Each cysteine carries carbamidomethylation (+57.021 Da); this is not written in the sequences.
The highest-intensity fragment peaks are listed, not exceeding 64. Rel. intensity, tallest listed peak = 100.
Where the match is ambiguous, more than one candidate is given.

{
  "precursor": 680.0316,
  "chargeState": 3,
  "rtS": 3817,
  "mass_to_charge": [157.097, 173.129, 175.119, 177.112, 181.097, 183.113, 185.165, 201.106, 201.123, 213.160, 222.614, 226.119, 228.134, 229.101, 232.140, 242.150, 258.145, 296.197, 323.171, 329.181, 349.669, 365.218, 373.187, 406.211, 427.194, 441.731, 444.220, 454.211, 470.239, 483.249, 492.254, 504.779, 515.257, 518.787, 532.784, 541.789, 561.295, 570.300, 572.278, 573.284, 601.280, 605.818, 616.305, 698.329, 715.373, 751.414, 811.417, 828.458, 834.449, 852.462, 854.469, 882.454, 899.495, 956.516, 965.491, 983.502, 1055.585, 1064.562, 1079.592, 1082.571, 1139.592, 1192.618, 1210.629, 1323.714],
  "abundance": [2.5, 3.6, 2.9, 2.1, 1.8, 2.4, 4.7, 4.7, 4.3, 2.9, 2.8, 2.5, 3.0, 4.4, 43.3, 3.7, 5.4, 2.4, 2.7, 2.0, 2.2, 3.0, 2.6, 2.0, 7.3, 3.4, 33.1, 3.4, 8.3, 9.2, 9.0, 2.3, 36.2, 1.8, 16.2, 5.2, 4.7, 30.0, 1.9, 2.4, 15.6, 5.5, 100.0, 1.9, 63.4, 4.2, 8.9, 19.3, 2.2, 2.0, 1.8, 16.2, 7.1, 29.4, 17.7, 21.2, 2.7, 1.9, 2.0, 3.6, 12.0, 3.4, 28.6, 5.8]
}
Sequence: MPPQFPLATVGALVTAPDGR
Confidence: moderate
Alternatives: PMPQFPLATVGALVTAPDGR [very weak]
These differ by one swap of neighbours.
Observed mass: 2037.073 Da
Ion assignments (top candidate):
- int. VG, 157.097
- int. TV-CO, 173.129
- y1, 175.119
- int. TV-H2O, 183.113
- int. LV-CO, 185.165
- a2, 201.106
- int. TV, 201.123
- int. LV, 213.160
- y4 2+, 222.614
- int. PQ, 226.119
- int. VGA, 228.134
- b2, 229.101
- y2, 232.140
- int. GAL, 242.150
- int. TVG, 258.145
- int. PPQ, 323.171
- int. ATVG, 329.181
- int. PQF, 373.187
- y4-NH3, 427.194
- y4, 444.220
- b4, 454.211
- int. PPQF, 470.239
- y5, 515.257
- a5, 573.284
- b5, 601.280
- y6, 616.305
- b6, 698.329
- y7, 715.373
- b7, 811.417
- y8, 828.458
- b8, 882.454
- y9, 899.495
- y10, 956.516
- b9-H2O, 965.491
- b9, 983.502
- y11, 1055.585
- b10-H2O, 1064.562
- b10, 1082.571
- b11, 1139.592
- b12-H2O, 1192.618
- b12, 1210.629
- b13, 1323.714

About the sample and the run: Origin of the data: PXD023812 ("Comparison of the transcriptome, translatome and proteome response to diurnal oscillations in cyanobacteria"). The sample was prepared from Synechocystis sp. PCC 6803 substr. GT-I. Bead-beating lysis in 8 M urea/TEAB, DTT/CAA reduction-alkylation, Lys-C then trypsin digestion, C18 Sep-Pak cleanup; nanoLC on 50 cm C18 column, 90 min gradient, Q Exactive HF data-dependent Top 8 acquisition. Experimental condition: strain: PCC 6803 substrain GT-I; material: cells; medium: BG-11; setting: turbidostat photobioreactor, artificial day-night light regime, 7% CO2. Enzyme used for proteolysis: trypsin. Mass spectrometer: Q Exactive HF. Fragmentation method: HCD.